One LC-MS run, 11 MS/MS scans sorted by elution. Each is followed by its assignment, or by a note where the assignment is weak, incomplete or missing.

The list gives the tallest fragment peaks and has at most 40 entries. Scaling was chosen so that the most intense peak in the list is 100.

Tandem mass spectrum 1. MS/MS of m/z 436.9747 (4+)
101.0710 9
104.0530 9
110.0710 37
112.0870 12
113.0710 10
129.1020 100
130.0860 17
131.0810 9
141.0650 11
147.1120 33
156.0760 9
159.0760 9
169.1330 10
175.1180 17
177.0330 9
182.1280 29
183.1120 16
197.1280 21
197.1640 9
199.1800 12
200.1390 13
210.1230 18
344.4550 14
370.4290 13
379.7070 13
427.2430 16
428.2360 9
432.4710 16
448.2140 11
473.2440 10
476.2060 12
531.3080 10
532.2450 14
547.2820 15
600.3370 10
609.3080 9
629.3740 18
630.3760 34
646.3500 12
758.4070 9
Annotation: y1 at 175.1180, y7^2 at 473.2440, b9^2 at 547.2820, b5-NH3 at 609.3080, a1 at 101.0710, parent-H2O^4 at 432.4710, M immonium at 104.0530, H immonium at 110.0710, R-NH3 immonium at 112.0870
Ranking:
* QLNRNSSHRQAMFR	0.60
* other	0.40

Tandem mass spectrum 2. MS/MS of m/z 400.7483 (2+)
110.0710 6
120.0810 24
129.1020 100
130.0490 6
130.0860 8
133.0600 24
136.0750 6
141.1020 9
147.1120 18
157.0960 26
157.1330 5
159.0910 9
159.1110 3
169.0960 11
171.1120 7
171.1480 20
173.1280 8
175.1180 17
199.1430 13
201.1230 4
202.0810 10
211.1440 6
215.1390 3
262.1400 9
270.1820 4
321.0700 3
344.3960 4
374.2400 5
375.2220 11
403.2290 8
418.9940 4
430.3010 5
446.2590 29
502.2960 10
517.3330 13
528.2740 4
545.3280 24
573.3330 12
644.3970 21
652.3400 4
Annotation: y1 at 147.1120, y2 at 262.1400, y3 at 375.2220, y4 at 446.2590, y5 at 545.3280, y6 at 644.3970, b2 at 157.0960, y1-NH3 at 130.0860, a2 at 129.1020, VA internal at 171.1120, VV-CO internal at 171.1480, VV internal at 199.1430, VVA internal at 270.1820
Ranking:
* GVVVAIDK	0.99
Likely also present: NKDGIPAVVER (3+, m/z 399.89): y1 at 175.1180, y3 at 403.2290, y4 at 502.2960, b5 at 528.2740, y5 at 573.3330

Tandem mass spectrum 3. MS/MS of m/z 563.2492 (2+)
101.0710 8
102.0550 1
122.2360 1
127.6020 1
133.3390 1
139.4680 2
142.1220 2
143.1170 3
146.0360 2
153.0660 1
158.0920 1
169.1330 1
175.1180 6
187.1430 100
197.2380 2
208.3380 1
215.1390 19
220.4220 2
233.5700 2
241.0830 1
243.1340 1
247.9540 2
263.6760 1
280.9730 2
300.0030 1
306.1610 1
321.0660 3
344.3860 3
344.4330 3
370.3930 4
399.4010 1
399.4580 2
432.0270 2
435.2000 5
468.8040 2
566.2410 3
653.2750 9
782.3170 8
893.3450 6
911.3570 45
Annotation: y1 at 175.1180, y2 at 306.1610, y3 at 435.2000, y4 at 566.2410, y5 at 653.2750, y6 at 782.3170, y7 at 911.3570, b2 at 215.1390, y1-NH3 at 158.0920, y7-H2O at 893.3450, a2 at 187.1430, LE internal at 243.1340, E immonium at 102.0550
Ranking:
* TLEESMEMR	0.99

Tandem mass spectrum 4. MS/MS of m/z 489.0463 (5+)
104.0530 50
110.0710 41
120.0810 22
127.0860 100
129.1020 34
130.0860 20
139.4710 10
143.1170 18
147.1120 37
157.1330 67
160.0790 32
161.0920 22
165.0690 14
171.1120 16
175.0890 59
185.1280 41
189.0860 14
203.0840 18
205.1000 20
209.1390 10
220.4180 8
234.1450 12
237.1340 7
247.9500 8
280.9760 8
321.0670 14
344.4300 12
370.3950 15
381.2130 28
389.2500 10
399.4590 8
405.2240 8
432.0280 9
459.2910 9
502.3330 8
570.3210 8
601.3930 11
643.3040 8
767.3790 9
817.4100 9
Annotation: y1 at 147.1120, y2 at 234.1450, y3 at 381.2130, y5 at 643.3040, y13^2 at 767.3790, b2 at 185.1280, y1-H2O at 129.1020, y1-NH3 at 130.0860, a2 at 157.1330, PAHV internal at 405.2240, M immonium at 104.0530, H immonium at 110.0710, F immonium at 120.0810
Ranking:
* IAMTSPAHVTGINRPHDFDFSK	0.90

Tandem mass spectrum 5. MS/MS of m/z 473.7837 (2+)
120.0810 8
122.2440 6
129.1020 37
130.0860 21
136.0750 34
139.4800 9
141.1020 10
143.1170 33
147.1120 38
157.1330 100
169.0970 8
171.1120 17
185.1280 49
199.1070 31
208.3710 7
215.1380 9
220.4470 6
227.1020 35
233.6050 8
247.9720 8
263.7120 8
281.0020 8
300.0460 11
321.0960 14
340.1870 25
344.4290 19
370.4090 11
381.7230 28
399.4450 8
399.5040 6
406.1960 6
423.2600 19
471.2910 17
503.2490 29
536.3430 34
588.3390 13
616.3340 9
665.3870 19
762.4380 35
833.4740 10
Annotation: y1 at 147.1120, y3 at 423.2600, y4 at 536.3430, y5 at 665.3870, y6 at 762.4380, y6^2 at 381.7230, y7 at 833.4740, b2 at 185.1280, y1-H2O at 129.1020, y1-NH3 at 130.0860, a2 at 157.1330, AP-CO internal at 141.1020, AP internal at 169.0970, PE-CO internal at 199.1070, PE internal at 227.1020, PEL internal at 340.1870, ELY internal at 406.1960, PELY internal at 503.2490, PELYL internal at 616.3340, Y immonium at 136.0750
Ranking:
* IAPELYLK	0.99

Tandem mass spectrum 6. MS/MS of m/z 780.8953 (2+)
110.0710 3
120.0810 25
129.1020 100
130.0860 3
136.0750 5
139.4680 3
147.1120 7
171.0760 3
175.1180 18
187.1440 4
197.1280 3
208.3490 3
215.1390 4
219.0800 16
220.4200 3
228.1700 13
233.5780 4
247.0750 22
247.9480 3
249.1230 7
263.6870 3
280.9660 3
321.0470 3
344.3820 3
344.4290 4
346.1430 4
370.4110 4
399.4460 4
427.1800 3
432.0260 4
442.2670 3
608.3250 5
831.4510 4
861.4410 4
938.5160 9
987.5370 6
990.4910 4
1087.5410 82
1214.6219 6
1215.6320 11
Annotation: y1 at 175.1180, y7 at 861.4410, y8 at 990.4910, y9 at 1087.5410, y10 at 1215.6320, y10^2 at 608.3250, b2 at 247.0750, b3 at 346.1430, a2 at 219.0800
Ranking:
* DMVKPEEMVVLDR	0.99

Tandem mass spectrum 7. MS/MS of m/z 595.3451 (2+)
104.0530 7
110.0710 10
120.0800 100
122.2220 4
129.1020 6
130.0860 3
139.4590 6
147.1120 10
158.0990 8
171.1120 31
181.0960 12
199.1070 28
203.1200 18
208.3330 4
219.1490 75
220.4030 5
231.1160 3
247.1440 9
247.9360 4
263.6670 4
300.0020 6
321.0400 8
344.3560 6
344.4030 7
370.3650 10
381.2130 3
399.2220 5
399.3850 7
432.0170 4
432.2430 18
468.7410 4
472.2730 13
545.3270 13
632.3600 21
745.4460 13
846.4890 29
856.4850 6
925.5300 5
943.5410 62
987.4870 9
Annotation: y1 at 147.1120, y4 at 432.2430, y5 at 545.3270, y6 at 632.3600, y7 at 745.4460, y8 at 846.4890, y9 at 943.5410, y9^2 at 472.2730, b2 at 247.1440, y1-H2O at 129.1020, y1-NH3 at 130.0860, y9-H2O at 925.5300, a2 at 219.1490, LG internal at 171.1120, PT-H2O internal at 181.0960, PT internal at 199.1070, PTLS internal at 399.2220, F immonium at 120.0800
Ranking:
* VFPTLSLGLDK	0.99

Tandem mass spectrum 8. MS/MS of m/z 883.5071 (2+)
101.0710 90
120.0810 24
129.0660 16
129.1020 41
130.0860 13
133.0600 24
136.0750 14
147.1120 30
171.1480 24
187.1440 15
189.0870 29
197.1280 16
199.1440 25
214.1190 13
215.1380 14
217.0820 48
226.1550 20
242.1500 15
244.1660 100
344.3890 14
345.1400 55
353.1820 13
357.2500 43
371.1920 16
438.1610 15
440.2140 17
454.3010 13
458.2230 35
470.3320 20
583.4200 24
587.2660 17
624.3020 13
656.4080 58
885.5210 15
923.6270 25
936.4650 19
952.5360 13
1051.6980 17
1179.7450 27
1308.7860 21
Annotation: y1 at 147.1120, y2 at 244.1660, y3 at 357.2500, y4 at 470.3320, y5 at 583.4200, y8 at 923.6270, y9 at 1051.6980, y10 at 1179.7450, y11 at 1308.7860, b2 at 217.0820, b3 at 345.1400, b4 at 458.2230, b5 at 587.2660, y1-H2O at 129.1020, y1-NH3 at 130.0860, y2-H2O at 226.1550, b4-H2O at 440.2140, a2 at 189.0870, QL internal at 242.1500, EQL-H2O internal at 353.1820, EQL internal at 371.1920, LQVL internal at 454.3010, Q immonium at 101.0710
Ranking:
* SEQLEQQLQVLLLPK	0.99

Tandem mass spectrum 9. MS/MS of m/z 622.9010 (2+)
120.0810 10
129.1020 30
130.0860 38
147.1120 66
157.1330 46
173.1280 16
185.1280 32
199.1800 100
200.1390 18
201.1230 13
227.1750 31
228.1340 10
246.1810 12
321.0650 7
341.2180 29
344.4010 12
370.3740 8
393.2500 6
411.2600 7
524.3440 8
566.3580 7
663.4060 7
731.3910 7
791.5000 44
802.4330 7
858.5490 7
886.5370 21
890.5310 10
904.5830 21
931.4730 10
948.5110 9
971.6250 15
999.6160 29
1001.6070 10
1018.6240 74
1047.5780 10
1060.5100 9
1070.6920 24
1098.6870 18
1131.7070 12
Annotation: y1 at 147.1120, y7 at 791.5000, y8 at 904.5830, y10 at 1018.6240, y11 at 1131.7070, y11^2 at 566.3580, b2 at 227.1750, b4 at 341.2180, b11 at 1098.6870, y1-H2O at 129.1020, y1-NH3 at 130.0860, y10-NH3 at 1001.6070, a2 at 199.1800, a11 at 1070.6920, LGG internal at 228.1340, F immonium at 120.0810
Ranking:
* ILGGLTAFVLIK	0.65
* IGLGLTAFVLIK	0.10
* other	0.25

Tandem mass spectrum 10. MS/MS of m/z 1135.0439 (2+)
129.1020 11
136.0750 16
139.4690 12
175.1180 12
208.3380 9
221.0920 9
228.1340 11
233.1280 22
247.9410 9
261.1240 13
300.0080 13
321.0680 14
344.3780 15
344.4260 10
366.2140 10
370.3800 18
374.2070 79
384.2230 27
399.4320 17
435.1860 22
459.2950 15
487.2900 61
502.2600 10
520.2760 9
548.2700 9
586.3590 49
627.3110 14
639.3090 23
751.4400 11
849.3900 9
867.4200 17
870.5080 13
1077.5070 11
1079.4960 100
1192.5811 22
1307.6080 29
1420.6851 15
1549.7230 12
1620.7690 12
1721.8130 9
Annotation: y1 at 175.1180, y5 at 639.3090, y7 at 867.4200, y9 at 1079.4960, y10 at 1192.5811, y11 at 1307.6080, y12 at 1420.6851, y13 at 1549.7230, y14 at 1620.7690, y15 at 1721.8130, b2 at 221.0920, b4 at 435.1860, b5 at 548.2700, b8 at 849.3900, b10 at 1077.5070, a5 at 520.2760, Y immonium at 136.0750
Ranking:
* YGVDLTAEIDIPDLDSFETR	0.99

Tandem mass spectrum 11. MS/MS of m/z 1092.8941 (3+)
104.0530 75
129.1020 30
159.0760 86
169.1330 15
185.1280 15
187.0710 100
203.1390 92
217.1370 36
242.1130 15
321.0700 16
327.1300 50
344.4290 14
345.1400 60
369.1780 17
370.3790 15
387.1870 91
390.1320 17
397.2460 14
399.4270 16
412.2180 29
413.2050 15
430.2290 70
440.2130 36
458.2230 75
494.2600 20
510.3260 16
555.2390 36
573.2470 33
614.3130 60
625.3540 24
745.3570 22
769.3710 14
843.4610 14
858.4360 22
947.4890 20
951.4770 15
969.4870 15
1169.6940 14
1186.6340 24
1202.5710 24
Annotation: y2 at 203.1390, y8 at 947.4890, b2 at 187.0710, b4 at 345.1400, b5 at 458.2230, b6 at 573.2470, b8 at 769.3710, b10 at 969.4870, y2-H2O at 185.1280, y16-H2O^2 at 858.4360, b4-H2O at 327.1300, b5-H2O at 440.2130, b6-H2O at 555.2390, b10-H2O at 951.4770, a2 at 159.0760, a5 at 430.2290, TGID internal at 387.1870, EEM internal at 390.1320, PVSL internal at 397.2460, PVSLI internal at 510.3260, M immonium at 104.0530
Ranking:
* DATGIDPVSLIAFDKVVMTADAVKQVEEMLA	0.90

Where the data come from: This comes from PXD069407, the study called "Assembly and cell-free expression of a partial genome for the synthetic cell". PURE reactions (37 °C, 16 h) digested overnight with trypsin in ammonium bicarbonate; nano-LC C18 (50 cm, 105 min gradient) on Q Exactive Plus, data-dependent top-10 HCD. Conditions of this sample: material: cell-free expression reaction (PURE system); time: 16 h at 37 °C; extract: tryptic digest. The digest was prepared with trypsin.